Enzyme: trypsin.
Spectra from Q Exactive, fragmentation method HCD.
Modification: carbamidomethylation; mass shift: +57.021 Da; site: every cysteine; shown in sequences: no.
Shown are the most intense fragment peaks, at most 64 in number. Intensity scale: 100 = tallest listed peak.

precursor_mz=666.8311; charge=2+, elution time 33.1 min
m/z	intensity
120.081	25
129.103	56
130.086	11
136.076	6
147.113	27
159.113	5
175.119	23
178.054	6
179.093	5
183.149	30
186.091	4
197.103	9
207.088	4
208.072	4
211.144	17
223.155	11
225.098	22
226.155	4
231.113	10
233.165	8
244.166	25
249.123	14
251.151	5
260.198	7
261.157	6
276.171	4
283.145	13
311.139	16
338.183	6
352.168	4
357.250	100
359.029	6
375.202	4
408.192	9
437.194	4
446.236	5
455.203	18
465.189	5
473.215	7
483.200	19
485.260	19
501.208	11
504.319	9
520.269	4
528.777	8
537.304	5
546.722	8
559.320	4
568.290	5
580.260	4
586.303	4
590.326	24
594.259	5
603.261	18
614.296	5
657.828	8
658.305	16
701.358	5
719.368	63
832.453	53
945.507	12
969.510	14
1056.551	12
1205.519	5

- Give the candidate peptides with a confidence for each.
  EFSHIESNTIR
ID confidence: firm, 99%

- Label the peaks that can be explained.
  719.368: y6; 832.453: y7; 120.081: imm F; 590.326: y5; 175.119: y1; 483.200: b4-18; 485.260: y8(2+); 969.510: y8; 249.123: a2; 1056.551: y9; 501.208: b4; 528.777: y9(2+); 657.828: p-18(2+); 473.215: a4; 338.183: int(SHI); 614.296: b5; 701.358: y6-18; 586.303: a5

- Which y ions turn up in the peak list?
  y1, y5, y6, y7, y8 and y9.